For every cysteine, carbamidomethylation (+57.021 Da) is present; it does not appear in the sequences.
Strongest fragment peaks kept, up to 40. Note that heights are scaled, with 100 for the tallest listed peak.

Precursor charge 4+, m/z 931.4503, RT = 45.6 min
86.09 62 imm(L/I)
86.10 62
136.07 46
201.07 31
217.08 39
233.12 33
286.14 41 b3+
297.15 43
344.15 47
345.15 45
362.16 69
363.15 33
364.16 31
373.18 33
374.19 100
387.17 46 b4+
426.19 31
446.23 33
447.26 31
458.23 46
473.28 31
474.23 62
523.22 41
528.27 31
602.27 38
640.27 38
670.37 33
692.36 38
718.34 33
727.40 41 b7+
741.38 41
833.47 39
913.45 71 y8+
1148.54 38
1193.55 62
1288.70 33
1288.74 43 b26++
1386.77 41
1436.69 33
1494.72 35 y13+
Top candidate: GLDTINLSEVALIGGGGDSSPFQTFVFSHSQEAVDK
Estimated confidence: 30%
Competing matches: GLDTINLSEVALLGGGGDSSPFQTFVFSHSQEAVDK - 30%
Mass alone cannot separate the I and L versions.
Measured neutral mass: 3721.772 Da

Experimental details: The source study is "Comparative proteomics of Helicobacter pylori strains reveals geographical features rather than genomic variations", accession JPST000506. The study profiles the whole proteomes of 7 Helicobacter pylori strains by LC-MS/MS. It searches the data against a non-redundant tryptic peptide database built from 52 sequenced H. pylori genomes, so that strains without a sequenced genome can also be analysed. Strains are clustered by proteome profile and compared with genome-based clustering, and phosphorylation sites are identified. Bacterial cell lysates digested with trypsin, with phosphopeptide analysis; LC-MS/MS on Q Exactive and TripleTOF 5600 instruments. Experimental condition: organism: Helicobacter pylori. Proteins were subjected to digestion with trypsin. Fragment tolerance: 0.5 m/z.